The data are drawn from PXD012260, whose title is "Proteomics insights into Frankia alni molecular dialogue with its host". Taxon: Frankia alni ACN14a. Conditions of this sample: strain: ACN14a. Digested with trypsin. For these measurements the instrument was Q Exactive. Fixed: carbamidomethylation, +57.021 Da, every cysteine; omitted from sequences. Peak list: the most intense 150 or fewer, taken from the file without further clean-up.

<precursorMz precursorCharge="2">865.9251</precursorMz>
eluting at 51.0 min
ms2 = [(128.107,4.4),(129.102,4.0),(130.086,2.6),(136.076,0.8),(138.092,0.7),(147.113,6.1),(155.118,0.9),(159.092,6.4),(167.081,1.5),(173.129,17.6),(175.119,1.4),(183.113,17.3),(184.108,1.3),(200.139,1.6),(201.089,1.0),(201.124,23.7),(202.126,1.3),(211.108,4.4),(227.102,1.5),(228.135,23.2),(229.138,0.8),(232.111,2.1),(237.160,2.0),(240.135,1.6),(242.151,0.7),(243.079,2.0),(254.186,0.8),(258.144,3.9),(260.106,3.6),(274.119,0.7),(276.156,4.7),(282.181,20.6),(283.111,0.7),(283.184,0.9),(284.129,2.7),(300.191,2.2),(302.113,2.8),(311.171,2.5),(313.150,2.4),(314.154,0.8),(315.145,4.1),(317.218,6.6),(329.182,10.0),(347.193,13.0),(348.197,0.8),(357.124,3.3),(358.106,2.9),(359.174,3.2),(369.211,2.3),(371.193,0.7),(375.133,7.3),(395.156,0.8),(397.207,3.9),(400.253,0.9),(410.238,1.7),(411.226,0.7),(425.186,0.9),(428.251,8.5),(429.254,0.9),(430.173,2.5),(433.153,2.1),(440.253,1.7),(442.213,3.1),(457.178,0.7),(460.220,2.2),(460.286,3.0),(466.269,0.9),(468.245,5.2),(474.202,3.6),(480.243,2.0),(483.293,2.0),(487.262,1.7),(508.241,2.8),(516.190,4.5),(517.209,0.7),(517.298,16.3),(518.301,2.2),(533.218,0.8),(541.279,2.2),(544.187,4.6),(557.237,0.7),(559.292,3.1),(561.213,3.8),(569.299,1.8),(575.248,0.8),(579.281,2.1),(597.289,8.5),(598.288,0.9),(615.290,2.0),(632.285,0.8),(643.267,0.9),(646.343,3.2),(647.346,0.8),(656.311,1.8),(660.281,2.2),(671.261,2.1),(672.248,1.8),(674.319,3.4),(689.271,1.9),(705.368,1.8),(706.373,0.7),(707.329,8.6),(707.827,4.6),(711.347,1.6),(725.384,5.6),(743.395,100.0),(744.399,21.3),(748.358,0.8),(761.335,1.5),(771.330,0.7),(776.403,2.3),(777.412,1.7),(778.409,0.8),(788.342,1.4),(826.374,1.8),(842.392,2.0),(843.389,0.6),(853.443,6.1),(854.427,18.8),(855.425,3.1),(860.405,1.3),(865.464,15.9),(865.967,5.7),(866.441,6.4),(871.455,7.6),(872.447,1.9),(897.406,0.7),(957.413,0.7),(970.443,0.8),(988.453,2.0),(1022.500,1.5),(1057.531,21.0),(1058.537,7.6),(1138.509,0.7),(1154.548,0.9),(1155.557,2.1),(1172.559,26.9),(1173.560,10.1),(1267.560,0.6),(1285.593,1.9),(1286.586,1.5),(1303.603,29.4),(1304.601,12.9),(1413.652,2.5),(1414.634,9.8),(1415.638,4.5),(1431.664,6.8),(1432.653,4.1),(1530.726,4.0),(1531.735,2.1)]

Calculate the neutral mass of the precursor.
1729.836 Da. Working: subtract the proton mass 1.00728 from the m/z, then multiply by 2.

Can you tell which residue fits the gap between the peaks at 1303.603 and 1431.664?
The spacing comes out at 128.061. That corresponds to glutamine (Q), residue mass 128.059.

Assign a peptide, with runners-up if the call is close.
VTVQMDWQPEGLAEK - very strong

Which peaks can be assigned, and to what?
147.113 y1
276.156 y2
347.193 y3
517.298 y5
646.343 y6
743.395 y7
871.455 y8
1057.531 y9
1172.559 y10
1303.603 y11
1431.664 y12
1530.726 y13
201.124 b2
300.191 b3
428.251 b4
559.292 b5
674.319 b6
860.405 b7
988.453 b8
129.102 y1-H2O
130.086 y1-NH3
258.144 y2-H2O
329.182 y3-H2O
725.384 y7-H2O
853.443 y8-H2O
854.427 y8-NH3
1154.548 y10-H2O
1285.593 y11-H2O
1413.652 y12-H2O
1414.634 y12-NH3
707.329 y12-H2O++
183.113 b2-H2O
282.181 b3-H2O
410.238 b4-H2O
411.226 b4-NH3
541.279 b5-H2O
656.311 b6-H2O
842.392 b7-H2O
970.443 b8-H2O
173.129 a2
400.253 a4
200.139 int. VQ-CO
201.089 int. AE
227.102 int. PE
228.135 int. VQ
232.111 int. QM-CO
242.151 int. GLA
260.106 int. QM
274.119 int. DW-CO
302.113 int. DW
315.145 int. WQ
359.174 int. VQM
371.193 int. EGLA
375.133 int. QMD
397.207 int. PEGL
430.173 int. DWQ
433.153 int. MDW
460.220 int. TVQM
468.245 int. PEGLA
474.202 int. VQMD
561.213 int. QMDW
597.289 int. PEGLAE
159.092 W immonium
202.126 b2 13C
229.138 int. VQ 13C
283.184 b3-H2O 13C
348.197 y3 13C
429.254 b4 13C
518.301 y5 13C
598.288 int. PEGLAE 13C
647.346 y6 13C
707.827 y12-H2O++ 13C
744.399 y7 13C
843.389 b7-H2O 13C
855.425 y8-NH3 13C
1058.537 y9 13C
1173.560 y10 13C
1286.586 y11-H2O 13C
1304.601 y11 13C
1415.638 y12-NH3 13C
1531.735 y13 13C

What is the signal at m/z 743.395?
The identity of the m/z 743.395 peak is y7: the last 7 residues (PEGLAEK), charge 1+.